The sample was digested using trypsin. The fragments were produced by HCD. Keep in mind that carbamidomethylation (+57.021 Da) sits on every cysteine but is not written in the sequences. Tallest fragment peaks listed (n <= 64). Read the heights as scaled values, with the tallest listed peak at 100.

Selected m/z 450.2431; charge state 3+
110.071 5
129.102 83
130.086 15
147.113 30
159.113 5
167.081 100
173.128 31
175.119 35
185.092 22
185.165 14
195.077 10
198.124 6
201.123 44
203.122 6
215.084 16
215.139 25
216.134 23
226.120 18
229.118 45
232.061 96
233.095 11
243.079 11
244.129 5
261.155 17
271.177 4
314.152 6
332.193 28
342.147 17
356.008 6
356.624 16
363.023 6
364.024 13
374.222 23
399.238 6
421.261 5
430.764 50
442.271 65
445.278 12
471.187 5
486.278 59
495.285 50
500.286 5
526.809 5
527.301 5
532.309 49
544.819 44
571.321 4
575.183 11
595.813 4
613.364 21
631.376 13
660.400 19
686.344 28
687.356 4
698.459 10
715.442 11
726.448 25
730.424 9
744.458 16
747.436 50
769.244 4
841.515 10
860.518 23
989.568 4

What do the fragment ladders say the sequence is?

The precursor sits at m/z 450.2431 with charge 3+, so the neutral mass is 1347.707 Da.

y ladder from the C-terminus, baseline water + proton = 19.018:
y1 147.113: +128.095 = K
y2 261.155: +114.042 = N
y3 332.193: +71.038 = A
y4 445.278: +113.085 = L/I
y5 532.309: +87.031 = S
y6 660.400: +128.091 = K
y7 747.436: +87.036 = S
y8 860.518: +113.082 = L/I
y9 989.568: +129.050 = E
Difference between MH+ and the last y ion: 359.15 = an open gap

Partial sequence: (359.15 Da)ELSKSLANK. L stands for leucine or isoleucine, which have the same mass.

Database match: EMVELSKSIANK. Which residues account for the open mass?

Gap 359.15 -> EMV (359.151)
Whole peptide: calculated 1347.707 Da, measured 1347.707.

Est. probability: 0.99
Labelled peaks: 147.11 -> y1 | 261.16 -> y2 | 332.19 -> y3 | 445.28 -> y4 | 532.31 -> y5 | 660.40 -> y6 | 747.44 -> y7 | 374.22 -> y7++ | 860.52 -> y8 | 430.76 -> y8++ | 989.57 -> y9 | 495.29 -> y9++ | 544.82 -> y10++ | 129.10 -> y1-H2O | 130.09 -> y1-NH3 | 244.13 -> y2-NH3 | 486.28 -> y9-H2O++ | 243.08 -> b2-H2O | 342.15 -> b3-H2O | 471.19 -> b4-H2O | 233.10 -> a2